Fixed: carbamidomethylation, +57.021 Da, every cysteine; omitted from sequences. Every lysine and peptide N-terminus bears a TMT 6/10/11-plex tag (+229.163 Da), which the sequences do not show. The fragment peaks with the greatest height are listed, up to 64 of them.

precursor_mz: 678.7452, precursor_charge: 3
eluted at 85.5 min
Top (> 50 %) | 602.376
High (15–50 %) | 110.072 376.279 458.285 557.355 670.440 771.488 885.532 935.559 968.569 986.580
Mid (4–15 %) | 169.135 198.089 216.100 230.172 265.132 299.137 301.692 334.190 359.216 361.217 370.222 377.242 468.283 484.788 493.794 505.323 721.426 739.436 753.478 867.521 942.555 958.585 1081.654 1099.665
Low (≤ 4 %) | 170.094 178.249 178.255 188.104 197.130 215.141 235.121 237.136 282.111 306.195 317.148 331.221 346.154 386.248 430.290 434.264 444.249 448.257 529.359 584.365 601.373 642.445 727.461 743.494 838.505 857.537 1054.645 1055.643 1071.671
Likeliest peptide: EVVITNTIPVHPEK
Estimated confidence: 0.99
Calculated monoisotopic mass: 2033.1927 Da; Precursor mass error: +10.4 ppm; Intensity explained: 91%; Organism: Desulfitobacterium hafniense; Precursor neutral mass: 2033.214 Da; Residues the ladder does not order: none
Peak labels:
376.279: y1
505.323: y2
602.376: y3
301.692: y3 2+
739.436: y4
370.222: y4 2+
838.505: y5
935.559: y6
468.283: y6 2+
359.216: b1
458.285: b2
557.355: b3
670.440: b4
771.488: b5
885.532: b6
986.580: b7
1099.665: b8
584.365: y3-H2O
721.426: y4-H2O
361.217: y4-H2O 2+
753.478: b5-H2O
867.521: b6-H2O
968.569: b7-H2O
1081.654: b8-H2O
331.221: a1
430.290: a2
529.359: a3
642.445: a4
743.494: a5
857.537: a6
958.585: a7
1071.671: a8
169.135: internal-PV-CO
188.104: internal-TN-CO
197.130: internal-PV
198.089: internal-TN-H2O
215.141: internal-IT
216.100: internal-TN
235.121: internal-HP
237.136: internal-VH
299.137: internal-TNT-H2O
317.148: internal-TNT
334.190: internal-PVH
110.072: immonium H
230.172: intact tag

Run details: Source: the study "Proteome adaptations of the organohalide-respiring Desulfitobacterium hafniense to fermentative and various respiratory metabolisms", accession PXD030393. The sample under study is from Desulfitobacterium hafniense DCB-2. Desulfitobacterium hafniense strain DCB-2 was grown in six conditions (pyruvate fermentation and five respiratory combinations of electron donors: pyruvate, lactate, H2; and acceptors: fumarate, the organohalide 3-chloro-4-hydroxyphenylacetate) to identify proteins linked to each energy metabolism. Triplicate cultures (18 samples) were split over two TMT10plex sets with a pooled bridge channel, each set fractionated into 12 OFF-Gel fractions. Sample conditions: strain: DCB-2; material: cells; extract: OFF-Gel peptide fraction; fraction: 04. Digestion protease: trypsin. Note that the data were acquired on Orbitrap Fusion Lumos with HCD fragmentation.